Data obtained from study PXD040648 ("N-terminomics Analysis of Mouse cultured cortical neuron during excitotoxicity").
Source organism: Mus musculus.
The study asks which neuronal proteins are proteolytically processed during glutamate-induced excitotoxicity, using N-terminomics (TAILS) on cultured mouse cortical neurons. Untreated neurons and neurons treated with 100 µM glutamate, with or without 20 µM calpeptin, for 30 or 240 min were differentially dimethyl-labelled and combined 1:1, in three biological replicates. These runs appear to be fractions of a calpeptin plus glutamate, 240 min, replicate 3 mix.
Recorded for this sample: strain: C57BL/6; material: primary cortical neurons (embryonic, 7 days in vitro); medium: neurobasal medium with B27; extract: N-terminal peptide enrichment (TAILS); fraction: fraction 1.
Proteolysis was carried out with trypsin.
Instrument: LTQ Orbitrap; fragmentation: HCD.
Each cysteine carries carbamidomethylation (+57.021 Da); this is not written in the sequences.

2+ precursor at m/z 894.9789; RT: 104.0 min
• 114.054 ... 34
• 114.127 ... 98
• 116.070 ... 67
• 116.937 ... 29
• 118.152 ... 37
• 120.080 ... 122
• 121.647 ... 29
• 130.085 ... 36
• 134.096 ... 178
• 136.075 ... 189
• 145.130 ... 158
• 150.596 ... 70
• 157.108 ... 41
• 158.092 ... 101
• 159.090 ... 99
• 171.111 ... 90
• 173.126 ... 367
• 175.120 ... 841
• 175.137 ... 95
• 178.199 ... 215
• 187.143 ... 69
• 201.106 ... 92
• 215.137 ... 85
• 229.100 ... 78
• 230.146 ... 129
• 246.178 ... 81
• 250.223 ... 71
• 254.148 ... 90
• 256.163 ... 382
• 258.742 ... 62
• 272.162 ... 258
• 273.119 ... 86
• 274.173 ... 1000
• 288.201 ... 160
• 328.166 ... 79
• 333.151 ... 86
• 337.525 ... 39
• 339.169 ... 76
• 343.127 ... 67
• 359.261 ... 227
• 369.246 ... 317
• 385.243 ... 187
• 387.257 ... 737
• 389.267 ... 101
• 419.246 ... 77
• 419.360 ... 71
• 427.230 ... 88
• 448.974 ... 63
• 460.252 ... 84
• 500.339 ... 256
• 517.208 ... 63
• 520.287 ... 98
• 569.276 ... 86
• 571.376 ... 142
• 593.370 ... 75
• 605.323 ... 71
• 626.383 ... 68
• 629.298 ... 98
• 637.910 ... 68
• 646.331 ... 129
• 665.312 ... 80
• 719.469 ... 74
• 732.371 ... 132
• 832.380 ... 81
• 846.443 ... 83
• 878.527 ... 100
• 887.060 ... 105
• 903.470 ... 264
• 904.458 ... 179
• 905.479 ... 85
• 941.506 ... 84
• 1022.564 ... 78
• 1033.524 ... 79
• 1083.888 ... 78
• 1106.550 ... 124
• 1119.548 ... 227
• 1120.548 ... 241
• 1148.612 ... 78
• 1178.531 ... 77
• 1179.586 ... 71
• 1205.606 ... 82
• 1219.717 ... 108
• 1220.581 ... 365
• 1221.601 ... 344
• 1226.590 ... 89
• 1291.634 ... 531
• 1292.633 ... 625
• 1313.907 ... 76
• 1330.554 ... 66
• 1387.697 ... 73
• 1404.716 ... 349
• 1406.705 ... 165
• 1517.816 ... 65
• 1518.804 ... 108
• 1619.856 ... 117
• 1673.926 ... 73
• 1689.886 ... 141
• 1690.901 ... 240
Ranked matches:
1. (me2)-AATIIATSEGSLWGLDR (confidence 90%)
Mods: dimethylation on the N-terminus; Formula: C79H129N21O26; Monoisotopic mass: 1787.9418 Da; Mass error: +0.8 ppm; Explained intensity: 36%; Bonds covered: 12 of 16; Protein: cAMP-dependent protein kinase type II-alpha regulatory subunit (Prkar2a, P12367); Location: 215-231; Protein's organism: Mus musculus; Precursor neutral mass: 1787.943 Da; Residues whose order the peaks leave open: S8-E9, S11-L12, G14-D16
Fragment annotation: y1 175.120, y12 M+1 1292.633, y12 1291.634, y11 1220.581, y13 1404.716, y8 903.470, b3 272.162, y10 M+1 1120.548, y16 M+1 1690.901, y10 1119.548, b4 385.243, y16 1689.886, y5 646.331, y1-NH3 158.092, imm(W) 159.090, y5-NH3 629.298, b2 171.111, b3-H2O 254.148, y2-NH3 273.119, y4 460.252, y7 846.443, y13-NH3 1387.697, y14 1517.816, y1-H2O 157.108